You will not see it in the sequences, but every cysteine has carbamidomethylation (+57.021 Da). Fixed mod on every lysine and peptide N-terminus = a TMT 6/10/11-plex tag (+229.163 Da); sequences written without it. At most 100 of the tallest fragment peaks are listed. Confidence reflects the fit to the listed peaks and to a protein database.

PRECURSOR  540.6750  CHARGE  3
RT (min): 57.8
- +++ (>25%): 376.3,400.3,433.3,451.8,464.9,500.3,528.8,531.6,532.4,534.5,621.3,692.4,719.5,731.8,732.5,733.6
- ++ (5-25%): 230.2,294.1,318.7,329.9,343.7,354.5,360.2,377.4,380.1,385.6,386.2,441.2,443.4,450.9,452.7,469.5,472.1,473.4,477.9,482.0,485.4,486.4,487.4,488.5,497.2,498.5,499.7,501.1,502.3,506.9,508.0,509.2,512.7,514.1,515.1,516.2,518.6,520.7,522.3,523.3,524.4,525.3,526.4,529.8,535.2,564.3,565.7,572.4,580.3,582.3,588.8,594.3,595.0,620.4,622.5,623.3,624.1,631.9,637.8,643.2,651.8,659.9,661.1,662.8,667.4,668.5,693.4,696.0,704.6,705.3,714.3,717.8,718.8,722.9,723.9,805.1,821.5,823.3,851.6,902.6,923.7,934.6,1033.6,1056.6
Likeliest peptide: KVLEAGMGK
Assignment confidence: very high, 99%
Next best: none found
Modifications: only the fixed ones
Chemical formula: C64[13C]12H133N14[15N]3O18S
Calculated mass: 1619.0049 Da
Mass error: -1.1 ppm
Bond coverage: 8 of 8
Observed mass: 1619.003 Da
Order not fixed by the main ion series: none
What each peak is: 464.9 b4++; 528.8 b6++; 500.3 b5++; 692.4 y5+; 621.3 y4+; 433.3 y2+; 400.3 b3++; 376.3 y1+; 821.5 y6+; 343.7 b2++; 594.3 b7++; 622.5 y4+ M+1; 668.5 b2-H2O+; 564.3 y3+; 934.6 y7+; 377.4 y1+ M+1; 1033.6 y8+; 693.4 y5+ M+1

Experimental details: The sample was obtained from Homo sapiens. Sample details: fraction: 2. For digestion, trypsin was used. These are CID spectra acquired on Orbitrap Fusion Lumos. MS2 resolution: low (0.5 m/z tolerance).